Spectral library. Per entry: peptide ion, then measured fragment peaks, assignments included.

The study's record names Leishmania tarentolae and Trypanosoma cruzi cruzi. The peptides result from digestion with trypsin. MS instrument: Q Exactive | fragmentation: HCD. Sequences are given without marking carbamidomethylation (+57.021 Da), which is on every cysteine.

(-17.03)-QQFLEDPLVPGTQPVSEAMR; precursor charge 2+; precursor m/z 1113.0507
- 175.119	4 "y1"
- 178.053	4
- 183.149	8 "internal PL-CO"
- 185.165	1
- 210.026	17
- 211.144	11 "internal PL"
- 233.165	3 "internal FL-CO"
- 240.098	6 "b2"
- 243.134	5 "internal LE"
- 261.160	3 "internal FL"
- 282.217	3
- 310.213	5 "internal PLV"
- 326.171	7 "internal DPL"
- 358.161	8 "internal LED"
- 359.171	5 "a3"
- 377.198	3 "y3"
- 384.186	2 "internal PGTQ"
- 387.117	2
- 387.166	37 "b3"
- 390.203	5 "internal FLE"
- 397.246	2
- 455.217	2 "internal LEDP"
- 472.257	9 "a4"
- 500.251	25 "b4"
- 505.231	6 "internal FLED"
- 593.271	2 "y5"
- 629.296	9 "b5"
- 744.320	8 "b6"
- 789.391	6 "y7"
- 841.372	9 "b7"
- 954.447	2 "b8"
- 1154.561	2 "y11-H2O"
- 1155.541	2 "y11-NH3"
- 1172.301	2
- 1172.575	100 "y11"
- 1173.844	2
- 1271.641	5 "y12"
- 1481.783	9 "y14"
- 1596.798	2 "y15"
- 1597.812	3 "y15 13C"
Confidence: 99%

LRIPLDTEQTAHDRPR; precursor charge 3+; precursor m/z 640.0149
- 136.076	29
- 147.113	14
- 157.109	17 "y1-H2O"
- 160.042	16
- 175.119	64 "y1"
- 176.020	21
- 178.054	100
- 194.031	10
- 210.025	41
- 211.143	12 "internal IP"
- 212.042	24
- 214.640	59 "y3(2+)"
- 253.167	98 "b2-NH3"
- 254.164	31 "y2-H2O"
- 270.193	40 "b2"
- 272.172	54 "y2"
- 349.222	11
- 355.282	16 "a3"
- 383.275	28 "b3"
- 428.273	53 "y3"
- 446.894	11
- 490.757	21 "y8(2+)"
- 543.296	16 "y4"
- 605.799	32 "y10(2+)"
- 634.344	20 "prec-NH3(3+)"
- 663.325	18 "y11(2+)"
- 680.355	13 "y5"
- 708.441	79 "b6"
- 768.382	25 "y13(2+)"
- 809.493	14 "b7"
- 824.928	28 "y14(2+)"
- 852.455	12 "y7"
- 873.401	24
- 874.402	25
- 903.025	11
- 938.532	39 "b8"
- 951.200	11
- 1490.763	31 "b13"
- 1861.798	11
Confidence: 99%